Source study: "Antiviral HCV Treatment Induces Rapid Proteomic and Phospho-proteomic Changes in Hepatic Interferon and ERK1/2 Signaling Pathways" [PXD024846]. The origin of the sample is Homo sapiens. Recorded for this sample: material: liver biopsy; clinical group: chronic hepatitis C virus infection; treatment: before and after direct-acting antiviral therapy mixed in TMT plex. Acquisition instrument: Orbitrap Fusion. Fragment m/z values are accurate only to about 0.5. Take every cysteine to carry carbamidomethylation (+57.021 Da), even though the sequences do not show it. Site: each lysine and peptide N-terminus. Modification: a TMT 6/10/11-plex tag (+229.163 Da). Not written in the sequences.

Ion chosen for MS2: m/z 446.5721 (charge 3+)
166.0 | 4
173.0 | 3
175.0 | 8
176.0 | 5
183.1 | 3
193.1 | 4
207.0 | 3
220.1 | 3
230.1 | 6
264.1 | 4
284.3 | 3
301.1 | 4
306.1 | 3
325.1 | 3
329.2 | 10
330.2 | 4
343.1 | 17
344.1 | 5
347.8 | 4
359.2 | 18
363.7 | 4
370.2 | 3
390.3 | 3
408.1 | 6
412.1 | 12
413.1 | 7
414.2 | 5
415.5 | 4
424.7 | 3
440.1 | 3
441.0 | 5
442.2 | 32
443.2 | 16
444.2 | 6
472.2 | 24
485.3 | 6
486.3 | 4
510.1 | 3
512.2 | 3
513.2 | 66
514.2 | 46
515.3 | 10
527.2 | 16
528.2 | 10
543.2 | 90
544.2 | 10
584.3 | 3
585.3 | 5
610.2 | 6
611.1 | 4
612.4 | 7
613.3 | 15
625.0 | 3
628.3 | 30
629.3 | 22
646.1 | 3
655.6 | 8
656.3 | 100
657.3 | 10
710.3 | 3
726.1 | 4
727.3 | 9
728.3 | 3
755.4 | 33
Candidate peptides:
1. VLAVTDS[Phospho]PAR (0.99)
Error: -0.7 ppm; Protein match: Solute carrier organic anion transporter family member 2B1 (SLCO2B1, O94956); Measured neutral mass: 1336.694 Da
Peaks accounted for: 175.0 y1 | 343.1 y3 | 510.1 y4 | 726.1 y6 | 363.7 y6++ | 329.2 b1 | 442.2 b2 | 513.2 b3 | 612.4 b4 | 325.1 y3-H2O | 412.1 y4-H3PO4 | 527.2 y5-H3PO4 | 264.1 y5-H3PO4++ | 727.3 y7-H3PO4 | 301.1 a1 | 485.3 a3 | 728.3 y7-H3PO4 13C